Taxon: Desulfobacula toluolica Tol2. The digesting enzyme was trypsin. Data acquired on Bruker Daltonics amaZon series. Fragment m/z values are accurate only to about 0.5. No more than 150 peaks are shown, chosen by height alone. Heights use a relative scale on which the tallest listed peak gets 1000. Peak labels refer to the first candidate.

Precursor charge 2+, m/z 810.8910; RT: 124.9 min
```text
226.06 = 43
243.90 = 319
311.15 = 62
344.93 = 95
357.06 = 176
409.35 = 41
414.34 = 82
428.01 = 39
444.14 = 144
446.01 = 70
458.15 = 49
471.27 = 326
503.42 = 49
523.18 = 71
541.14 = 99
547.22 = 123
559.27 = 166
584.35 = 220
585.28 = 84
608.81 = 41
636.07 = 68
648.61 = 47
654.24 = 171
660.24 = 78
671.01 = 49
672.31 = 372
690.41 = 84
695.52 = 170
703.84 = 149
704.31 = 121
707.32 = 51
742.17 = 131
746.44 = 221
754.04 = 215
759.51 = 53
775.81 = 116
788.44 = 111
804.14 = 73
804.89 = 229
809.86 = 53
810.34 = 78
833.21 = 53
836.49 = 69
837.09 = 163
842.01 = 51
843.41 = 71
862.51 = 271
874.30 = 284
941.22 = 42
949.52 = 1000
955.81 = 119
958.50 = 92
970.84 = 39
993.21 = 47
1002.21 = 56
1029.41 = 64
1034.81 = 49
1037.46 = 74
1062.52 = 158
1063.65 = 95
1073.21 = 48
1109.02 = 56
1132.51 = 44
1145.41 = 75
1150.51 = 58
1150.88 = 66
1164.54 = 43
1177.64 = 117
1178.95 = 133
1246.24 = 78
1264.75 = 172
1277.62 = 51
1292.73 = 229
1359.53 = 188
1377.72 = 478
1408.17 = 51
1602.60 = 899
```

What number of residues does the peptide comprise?
It has 15 residues.

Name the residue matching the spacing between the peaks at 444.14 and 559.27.
The gap comes to 115.13. The residue that fits is aspartate (D), residue mass 115.03.

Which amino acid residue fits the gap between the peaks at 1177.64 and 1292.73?
The gap is 115.09, which matches aspartate (D), residue mass 115.03.

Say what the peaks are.
| m/z | ion |
|---|---|
| 243.90 | y2 +PK |
| 357.06 | y3 +L |
| 414.34 | y4 +G |
| 471.27 | y5 +G |
| 584.35 | y6 +L |
| 862.51 | y8 +DY |
| 949.52 | y9 +S |
| 1062.52 | y10 +I |
| 1177.64 | y11 +D |
| 1292.73 | y12 +D |
| 703.84 | y13 2+ +N |
| 444.14 | b4 |
| 559.27 | b5 +D |
| 672.31 | b6 +I |
| 759.51 | b7 +S |
| 874.30 | b8 +D |
| 1037.46 | b9 +Y |
| 1150.51 | b10 +L |
| 1264.75 | b12 +GG |
| 1377.72 | b13 +L |
| 226.06 | y2-H2O |
| 311.15 | b3-H2O |
| 541.14 | b5-H2O |
| 654.24 | b6-H2O |
| 742.17 | b7-NH3 |
| 1132.51 | b10-H2O |
| 1359.53 | b13-H2O |
| 585.28 | y6 isotope |
| 1063.65 | y10 isotope |

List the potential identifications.
- ITNDDISDYLGGLPK | 0.99

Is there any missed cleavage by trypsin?
Missed cleavages: none.